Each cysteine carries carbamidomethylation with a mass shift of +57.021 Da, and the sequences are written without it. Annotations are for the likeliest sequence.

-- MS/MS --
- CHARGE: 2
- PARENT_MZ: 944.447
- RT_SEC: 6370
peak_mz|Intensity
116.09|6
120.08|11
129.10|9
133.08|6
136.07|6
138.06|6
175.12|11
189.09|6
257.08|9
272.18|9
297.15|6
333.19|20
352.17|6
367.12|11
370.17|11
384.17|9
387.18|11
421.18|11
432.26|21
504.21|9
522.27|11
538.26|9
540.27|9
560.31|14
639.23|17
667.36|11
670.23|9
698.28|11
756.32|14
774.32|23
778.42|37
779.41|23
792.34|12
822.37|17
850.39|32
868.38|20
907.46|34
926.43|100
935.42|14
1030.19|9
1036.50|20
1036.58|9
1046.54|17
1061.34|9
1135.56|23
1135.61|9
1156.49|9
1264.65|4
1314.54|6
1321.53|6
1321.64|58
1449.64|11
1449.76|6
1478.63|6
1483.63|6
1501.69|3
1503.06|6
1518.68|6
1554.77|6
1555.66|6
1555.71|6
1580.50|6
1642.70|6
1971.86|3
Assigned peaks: 175.12: y1, 333.19: y3, 432.26: y4, 560.31: y5, 778.42: y7, 907.46: y8, 1036.50: y9, 1135.56: y10, 1321.64: y12, 1555.71: b14, 421.18: b4-H2O, 120.08: immonium F
Putative peptide: FGFSQGEVEEAFQVSAR (firm, 99%)
Molecular formula: C84H122N22O28
Monoisotopic mass: 1886.8799 Da
Intensity explained: 31%
Cleavages seen: 9 of 16
Observed mass: 1886.879 Da
Order not shown by the fragments: F1-Q5, G6-E7, A11-F12, S15-A16

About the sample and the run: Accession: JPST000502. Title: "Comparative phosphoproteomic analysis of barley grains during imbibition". Embryos from imbibed half-grains were extracted in 8 M urea, digested with Lys-C and trypsin, and SDB-XC desalted. Phosphopeptides were enriched by HAMMOC titania tips and analysed by LC-MS/MS on a TripleTOF 5600. Sample conditions: organism: Hordeum vulgare; strain: Golden Promise; material: embryo; extract: phosphopeptide enrichment (HAMMOC, titania). Cleavage enzyme: trypsin. Measurements were performed with TripleTOF 5600 as the instrument.